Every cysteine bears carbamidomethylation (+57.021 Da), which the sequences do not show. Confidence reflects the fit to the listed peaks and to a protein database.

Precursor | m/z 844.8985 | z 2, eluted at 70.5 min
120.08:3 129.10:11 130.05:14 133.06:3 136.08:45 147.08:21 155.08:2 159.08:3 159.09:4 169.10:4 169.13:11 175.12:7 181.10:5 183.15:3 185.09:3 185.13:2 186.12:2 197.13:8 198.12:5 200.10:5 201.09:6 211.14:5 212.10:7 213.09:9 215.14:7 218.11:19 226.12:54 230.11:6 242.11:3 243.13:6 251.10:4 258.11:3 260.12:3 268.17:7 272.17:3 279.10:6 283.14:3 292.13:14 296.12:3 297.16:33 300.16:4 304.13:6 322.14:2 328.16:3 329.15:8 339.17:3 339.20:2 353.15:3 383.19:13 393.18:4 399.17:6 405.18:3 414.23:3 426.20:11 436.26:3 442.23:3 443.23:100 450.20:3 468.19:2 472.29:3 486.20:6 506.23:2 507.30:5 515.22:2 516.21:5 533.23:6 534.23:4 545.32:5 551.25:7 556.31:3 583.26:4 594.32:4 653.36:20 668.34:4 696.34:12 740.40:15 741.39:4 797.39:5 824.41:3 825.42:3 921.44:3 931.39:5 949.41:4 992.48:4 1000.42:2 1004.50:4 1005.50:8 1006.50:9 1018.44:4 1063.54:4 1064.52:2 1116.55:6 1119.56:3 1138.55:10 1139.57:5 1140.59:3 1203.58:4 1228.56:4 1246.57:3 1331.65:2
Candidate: GTYQTPDWSPLPQAQ
How sure: 0.99
Modified residues: none | Elemental formula: C76H109N19O25 | Theoretical neutral mass: 1687.7842 Da | Precursor error: -1.0 ppm | Intensity explained: 67% | Cleavages seen: 10 of 14 | Protein's organism: Myxococcus xanthus | Residues the ladder does not order: G1-T2, P6-W8, P12-Q13
Peak identities: y1-NH3 130.05, imm(Y) 136.08, y1 147.08, b2 159.08, imm(W) 159.09, int. PL-CO 183.15, int. SP 185.09, int. PQ-CO 198.12, y2-H2O 200.10, y2-NH3 201.09, int. PL 211.14, int. QT-H2O 212.10, int. PD 213.09, y2 218.11, int. PQ 226.12, int. QT 230.11, int. YQ 292.13, int. PQA 297.16, b3-H2O 304.13, b3 322.14, y3-H2O 328.16, y3-NH3 329.15, int. LPQ 339.20, int. TYQ 393.18, int. PDW 399.17, y4-NH3 426.20, int. PLPQ 436.26, y4 443.23, b4 450.20, int. PDWS 486.20, int. PLPQA 507.30, b5-H2O 533.23, b5 551.25, y5 556.31, y6 653.36, int. PDWSPL 696.34, y7 740.40, b8-H2O 931.39, b8 949.41, y10 1138.55, b11-H2O 1228.56, b11 1246.57

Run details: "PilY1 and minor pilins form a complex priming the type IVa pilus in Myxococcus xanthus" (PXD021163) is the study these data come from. Sampled organism(s): Myxococcus xanthus DK 1622. Experimental condition: strain: DK1622 derivative. Proteins were digested with trypsin. The instrument in this experiment was Q Exactive.